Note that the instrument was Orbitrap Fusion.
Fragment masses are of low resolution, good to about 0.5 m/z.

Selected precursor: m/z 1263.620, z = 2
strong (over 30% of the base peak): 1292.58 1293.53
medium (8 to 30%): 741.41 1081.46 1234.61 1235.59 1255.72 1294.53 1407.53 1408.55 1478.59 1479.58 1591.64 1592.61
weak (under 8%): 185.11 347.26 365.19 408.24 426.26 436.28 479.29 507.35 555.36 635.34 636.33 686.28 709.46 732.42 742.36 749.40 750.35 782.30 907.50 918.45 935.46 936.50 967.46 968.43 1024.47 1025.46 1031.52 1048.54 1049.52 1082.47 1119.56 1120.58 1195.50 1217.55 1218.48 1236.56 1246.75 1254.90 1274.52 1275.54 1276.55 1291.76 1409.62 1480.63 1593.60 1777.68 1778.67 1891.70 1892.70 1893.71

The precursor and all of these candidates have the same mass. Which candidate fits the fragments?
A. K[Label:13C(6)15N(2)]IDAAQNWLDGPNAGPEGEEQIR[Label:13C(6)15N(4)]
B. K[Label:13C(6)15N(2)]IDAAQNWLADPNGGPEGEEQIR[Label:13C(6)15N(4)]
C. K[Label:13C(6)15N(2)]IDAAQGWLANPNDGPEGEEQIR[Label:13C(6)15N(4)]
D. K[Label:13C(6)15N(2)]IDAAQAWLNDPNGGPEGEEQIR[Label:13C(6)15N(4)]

B: K[Label:13C(6)15N(2)]IDAAQNWLADPNGGPEGEEQIR[Label:13C(6)15N(4)]. The b and y ions that match come to 19 for A, 23 for B, 14 for C and 17 for D.

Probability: 99%
Explained peaks:
185.11	y1
426.26	y3
555.36	y4
741.41	y6
967.46	y8
1024.47	y9
1081.46	y10
1292.58	y12
1407.53	y13
1478.59	y14
1591.64	y15
1777.68	y16
365.19	b3
436.28	b4
507.35	b5
635.34	b6
749.40	b7
935.46	b8
1048.54	b9
1119.56	b10
1234.61	b11
1274.52	y12-H2O
1275.54	y12-NH3
347.26	b3-H2O
732.42	b7-NH3
918.45	b8-NH3
1031.52	b9-NH3
1217.55	b11-NH3
479.29	a5
907.50	a8
636.33	b6 13C
742.36	y6 13C
750.35	b7 13C
936.50	b8 13C
968.43	y8 13C
1025.46	y9 13C
1049.52	b9 13C
1082.47	y10 13C
1120.58	b10 13C
1218.48	b11-NH3 13C
1235.59	b11 13C
1276.55	y12-NH3 13C
1293.53	y12 13C
1408.55	y13 13C
1592.61	y15 13C
1778.67	y16 13C